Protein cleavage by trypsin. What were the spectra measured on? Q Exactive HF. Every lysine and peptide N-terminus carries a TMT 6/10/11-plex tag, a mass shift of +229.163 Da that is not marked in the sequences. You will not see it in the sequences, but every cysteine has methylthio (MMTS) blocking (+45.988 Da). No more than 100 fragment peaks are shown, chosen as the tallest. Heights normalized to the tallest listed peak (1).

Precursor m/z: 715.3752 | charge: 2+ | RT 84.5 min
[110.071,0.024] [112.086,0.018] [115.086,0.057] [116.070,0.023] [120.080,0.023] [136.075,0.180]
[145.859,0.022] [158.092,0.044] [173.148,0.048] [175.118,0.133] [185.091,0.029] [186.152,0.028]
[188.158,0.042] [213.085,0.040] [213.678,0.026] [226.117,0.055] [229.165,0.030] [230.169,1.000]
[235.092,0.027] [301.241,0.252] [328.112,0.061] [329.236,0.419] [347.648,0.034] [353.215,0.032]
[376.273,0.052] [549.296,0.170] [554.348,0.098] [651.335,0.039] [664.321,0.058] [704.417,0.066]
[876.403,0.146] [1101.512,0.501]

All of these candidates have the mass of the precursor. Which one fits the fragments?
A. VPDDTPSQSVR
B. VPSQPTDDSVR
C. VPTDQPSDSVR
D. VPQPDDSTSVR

D (VPQPDDSTSVR). The b and y ions that match come to 3 for A, 3 for B, 3 for C and 7 for D.

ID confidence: near certain, 99%
Assigned peaks:
- intact tag, 230.169
- y10, 1101.512
- b1, 329.236
- a1, 301.241
- y5, 549.296
- y8, 876.403
- y1, 175.118
- b3, 554.348
- int(PDD), 328.112
- y6, 664.321
- int(PQ), 226.117
- y1-17, 158.092
- int(PD), 213.085
- int(PD-28), 185.091
- imm R-17, 112.086